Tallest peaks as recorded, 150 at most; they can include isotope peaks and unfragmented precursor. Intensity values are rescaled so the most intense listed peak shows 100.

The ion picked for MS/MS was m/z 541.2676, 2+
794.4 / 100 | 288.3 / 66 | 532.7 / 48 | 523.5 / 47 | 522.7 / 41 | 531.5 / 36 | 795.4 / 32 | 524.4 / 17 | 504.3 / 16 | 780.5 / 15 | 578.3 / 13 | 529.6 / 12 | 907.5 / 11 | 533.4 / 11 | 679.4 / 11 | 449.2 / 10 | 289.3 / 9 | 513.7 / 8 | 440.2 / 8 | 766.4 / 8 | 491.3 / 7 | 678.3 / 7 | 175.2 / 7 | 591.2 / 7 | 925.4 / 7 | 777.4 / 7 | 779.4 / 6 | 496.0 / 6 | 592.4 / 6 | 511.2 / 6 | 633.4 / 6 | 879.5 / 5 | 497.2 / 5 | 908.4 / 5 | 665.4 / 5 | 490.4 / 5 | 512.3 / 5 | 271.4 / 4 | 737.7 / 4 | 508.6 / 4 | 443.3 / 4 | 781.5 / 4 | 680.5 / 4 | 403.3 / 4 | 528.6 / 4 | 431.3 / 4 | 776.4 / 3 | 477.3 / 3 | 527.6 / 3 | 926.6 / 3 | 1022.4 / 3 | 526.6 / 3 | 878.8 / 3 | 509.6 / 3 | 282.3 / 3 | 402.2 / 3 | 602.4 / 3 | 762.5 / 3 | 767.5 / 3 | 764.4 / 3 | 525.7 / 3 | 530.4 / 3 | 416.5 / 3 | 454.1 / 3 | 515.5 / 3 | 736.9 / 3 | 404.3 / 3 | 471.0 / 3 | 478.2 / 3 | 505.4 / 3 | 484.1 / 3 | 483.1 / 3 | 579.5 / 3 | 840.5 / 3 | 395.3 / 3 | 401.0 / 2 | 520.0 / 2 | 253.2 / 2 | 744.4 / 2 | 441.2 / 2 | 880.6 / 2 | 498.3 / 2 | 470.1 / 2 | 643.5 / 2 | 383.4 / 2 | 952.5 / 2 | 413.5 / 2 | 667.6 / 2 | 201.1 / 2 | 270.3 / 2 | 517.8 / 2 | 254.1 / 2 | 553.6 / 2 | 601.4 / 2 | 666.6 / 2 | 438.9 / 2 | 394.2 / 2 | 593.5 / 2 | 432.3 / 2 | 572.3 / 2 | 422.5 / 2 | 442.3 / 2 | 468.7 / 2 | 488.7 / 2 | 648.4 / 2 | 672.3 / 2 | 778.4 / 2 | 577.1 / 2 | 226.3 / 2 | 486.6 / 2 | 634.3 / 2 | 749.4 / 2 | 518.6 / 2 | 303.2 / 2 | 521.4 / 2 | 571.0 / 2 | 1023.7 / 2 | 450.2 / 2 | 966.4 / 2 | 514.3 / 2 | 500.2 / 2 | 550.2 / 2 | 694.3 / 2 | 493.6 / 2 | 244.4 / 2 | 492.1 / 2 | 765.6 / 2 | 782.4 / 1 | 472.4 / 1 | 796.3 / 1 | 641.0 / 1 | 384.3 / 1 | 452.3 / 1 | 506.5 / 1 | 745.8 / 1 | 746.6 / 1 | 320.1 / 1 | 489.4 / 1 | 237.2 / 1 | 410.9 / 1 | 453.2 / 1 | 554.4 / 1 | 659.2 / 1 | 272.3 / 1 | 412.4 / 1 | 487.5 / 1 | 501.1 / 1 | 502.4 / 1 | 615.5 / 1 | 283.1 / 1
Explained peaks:
175.2 y1 +R
288.3 y2 +I
504.3 y4 +SE
633.4 y5 +E
762.5 y6 +E
925.4 y7 +Y
449.2 b3 +RYE
578.3 b4 +E
665.4 b5 +S
794.4 b6 +E
907.5 b7 +I
744.4 y6-H2O
431.3 b3-H2O
776.4 b6-H2O
777.4 b6-NH3
532.7 parent-H2O++
450.2 b3 isotope
505.4 y4 isotope
579.5 b4 isotope
634.3 y5 isotope
666.6 b5 isotope
778.4 b6-NH3 isotope
795.4 b6 isotope
926.6 y7 isotope
Best match: RYEESEIR [almost certain]
Modifications: none
Molecular formula: C45H72N14O17
Precursor error: +0.6 ppm
Share of listed intensity explained: 41%
Bond coverage: 7 of 7
Observed mass: 1080.521 Da

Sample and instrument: The study covers Bathymodiolus thermophilus and Bathymodiolus azoricus. Recorded for this sample: material: gill tissue. Proteins were cut into peptides with trypsin. Fragment tolerance: 0.5 m/z.